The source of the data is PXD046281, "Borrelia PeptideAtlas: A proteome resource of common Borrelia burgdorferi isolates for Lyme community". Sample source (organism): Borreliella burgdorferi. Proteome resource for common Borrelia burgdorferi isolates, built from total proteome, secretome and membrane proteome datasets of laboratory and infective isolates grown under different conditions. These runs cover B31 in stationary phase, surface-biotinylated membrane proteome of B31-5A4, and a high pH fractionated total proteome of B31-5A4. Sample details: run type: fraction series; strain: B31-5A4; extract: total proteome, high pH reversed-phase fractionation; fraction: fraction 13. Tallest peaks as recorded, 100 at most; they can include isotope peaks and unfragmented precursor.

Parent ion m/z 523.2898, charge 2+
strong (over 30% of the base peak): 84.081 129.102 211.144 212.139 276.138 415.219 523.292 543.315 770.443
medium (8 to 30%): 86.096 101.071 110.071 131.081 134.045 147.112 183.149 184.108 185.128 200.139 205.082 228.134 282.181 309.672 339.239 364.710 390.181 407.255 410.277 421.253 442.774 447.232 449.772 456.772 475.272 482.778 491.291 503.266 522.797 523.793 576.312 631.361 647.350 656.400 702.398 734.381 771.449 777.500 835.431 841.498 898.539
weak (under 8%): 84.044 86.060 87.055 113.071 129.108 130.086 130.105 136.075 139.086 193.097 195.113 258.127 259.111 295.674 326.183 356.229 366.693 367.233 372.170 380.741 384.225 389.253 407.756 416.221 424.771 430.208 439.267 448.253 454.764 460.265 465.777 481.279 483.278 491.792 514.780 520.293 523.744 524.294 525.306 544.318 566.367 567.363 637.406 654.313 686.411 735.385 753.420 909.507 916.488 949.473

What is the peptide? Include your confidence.
  M(+15.99)KNIKPLAD - very strong, 99%

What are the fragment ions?
  84.08 immonium K-NH3
  86.10 immonium L/I
  87.06 immonium N
  134.05 y1
  205.08 y2
  212.14 b2-CH4SO
  258.13 b2-H2O
  259.11 b2-NH3
  276.14 b2
  282.18 PLA internal
  326.18 b3-CH4SO
  339.24 IKP internal
  356.23 KNI internal
  364.71 b6++
  372.17 b3-H2O
  390.18 b3
  410.28 KPLA internal
  415.22 y4
  416.22 y4 iso1
  421.25 b7++
  439.27 b4-CH4SO
  449.77 y8++
  456.77 b8++
  475.27 a4
  491.29 p-CH4SO++
  491.79 p-CH4SO++ iso1
  503.27 b4
  514.78 p-NH3++
  523.29 p++
  523.79 p++ iso1
  524.29 p++ iso2
  525.31 y5-H2O
  543.32 y5
  544.32 y5 iso1
  567.36 b5-CH4SO
  631.36 b5
  656.40 y6
  753.42 y7-NH3
  770.44 y7
  771.45 y7 iso1
  777.50 b7-CH4SO
  841.50 b7
  898.54 y8